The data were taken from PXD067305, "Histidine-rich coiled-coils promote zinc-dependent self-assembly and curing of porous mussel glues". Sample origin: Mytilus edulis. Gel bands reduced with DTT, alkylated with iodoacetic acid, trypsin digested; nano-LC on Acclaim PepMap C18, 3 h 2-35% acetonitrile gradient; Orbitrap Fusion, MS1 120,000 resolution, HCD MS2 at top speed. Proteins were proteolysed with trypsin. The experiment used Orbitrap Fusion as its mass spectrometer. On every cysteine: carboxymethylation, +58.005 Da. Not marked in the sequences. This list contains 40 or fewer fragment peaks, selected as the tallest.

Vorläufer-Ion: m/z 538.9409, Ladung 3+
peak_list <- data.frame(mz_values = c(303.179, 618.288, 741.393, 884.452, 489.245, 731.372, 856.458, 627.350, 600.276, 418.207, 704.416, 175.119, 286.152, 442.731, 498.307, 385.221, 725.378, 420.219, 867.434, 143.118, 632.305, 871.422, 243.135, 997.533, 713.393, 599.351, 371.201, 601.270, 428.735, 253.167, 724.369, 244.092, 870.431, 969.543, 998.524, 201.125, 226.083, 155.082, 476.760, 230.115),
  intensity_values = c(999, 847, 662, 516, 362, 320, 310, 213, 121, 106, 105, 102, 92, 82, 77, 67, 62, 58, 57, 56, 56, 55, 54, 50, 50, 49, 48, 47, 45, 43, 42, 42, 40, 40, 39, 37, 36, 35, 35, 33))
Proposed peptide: IRDLENE[+14.0157]LEADQR
Confidence in the match: 90%
Lower-ranked matches: nothing close
Protein's organism: Mytilus edulis; Precursor neutral mass: 1613.801 Da
Ions assigned:
175.119  y1
303.179  y2
418.207  y3
489.245  y4
618.288  y5
731.372  y6
385.221  b3
498.307  b4
627.350  b5
741.393  b6
371.201  b6²⁺
884.452  b7
442.731  b7²⁺
997.533  b8
286.152  y2-NH3
600.276  y5-H2O
253.167  b2-NH3
724.369  b6-NH3
867.434  b7-NH3
599.351  a5
713.393  a6
856.458  a7
969.543  a8
226.083  int EN-H2O
243.135  int LE
244.092  int EN